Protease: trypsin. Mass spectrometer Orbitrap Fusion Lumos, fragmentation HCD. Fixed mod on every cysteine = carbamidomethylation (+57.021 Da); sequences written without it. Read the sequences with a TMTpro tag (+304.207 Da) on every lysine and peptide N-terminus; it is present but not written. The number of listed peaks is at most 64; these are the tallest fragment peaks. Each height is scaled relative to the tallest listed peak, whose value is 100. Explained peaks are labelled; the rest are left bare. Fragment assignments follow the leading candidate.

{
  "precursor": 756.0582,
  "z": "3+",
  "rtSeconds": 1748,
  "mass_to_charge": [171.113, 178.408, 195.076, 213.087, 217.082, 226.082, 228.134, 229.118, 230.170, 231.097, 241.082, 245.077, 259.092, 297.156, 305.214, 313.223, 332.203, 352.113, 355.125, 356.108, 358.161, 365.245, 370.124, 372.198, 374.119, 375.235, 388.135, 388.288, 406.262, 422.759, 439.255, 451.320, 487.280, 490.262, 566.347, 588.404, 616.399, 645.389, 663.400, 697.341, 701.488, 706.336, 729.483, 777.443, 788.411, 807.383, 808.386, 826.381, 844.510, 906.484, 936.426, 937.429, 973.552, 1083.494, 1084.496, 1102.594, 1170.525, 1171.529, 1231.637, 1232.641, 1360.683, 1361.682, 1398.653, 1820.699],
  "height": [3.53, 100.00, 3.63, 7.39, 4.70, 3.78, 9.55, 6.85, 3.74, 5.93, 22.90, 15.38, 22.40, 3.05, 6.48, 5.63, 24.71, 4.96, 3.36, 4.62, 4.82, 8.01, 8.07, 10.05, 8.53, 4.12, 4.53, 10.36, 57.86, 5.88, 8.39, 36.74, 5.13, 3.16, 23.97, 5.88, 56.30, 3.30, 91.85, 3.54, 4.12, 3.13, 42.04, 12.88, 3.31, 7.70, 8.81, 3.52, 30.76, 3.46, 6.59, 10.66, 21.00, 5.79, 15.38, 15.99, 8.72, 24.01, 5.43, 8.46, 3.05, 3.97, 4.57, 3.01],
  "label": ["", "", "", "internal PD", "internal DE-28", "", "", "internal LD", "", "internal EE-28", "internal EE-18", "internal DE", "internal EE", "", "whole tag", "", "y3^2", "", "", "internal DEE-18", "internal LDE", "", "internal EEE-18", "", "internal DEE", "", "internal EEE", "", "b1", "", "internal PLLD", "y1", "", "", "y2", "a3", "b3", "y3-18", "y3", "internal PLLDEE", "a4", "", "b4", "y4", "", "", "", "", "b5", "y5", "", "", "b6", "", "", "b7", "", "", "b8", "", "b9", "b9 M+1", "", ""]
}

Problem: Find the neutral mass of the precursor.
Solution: 2265.153 Da [(m/z − 1.00728) × 3].

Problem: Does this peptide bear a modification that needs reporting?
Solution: No, none to report.

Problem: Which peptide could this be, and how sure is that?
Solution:
1) TPLLDEEEEENPDK, near certain

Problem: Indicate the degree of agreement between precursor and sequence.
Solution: From the calculated m/z, 756.0576, an error of +0.8 ppm follows.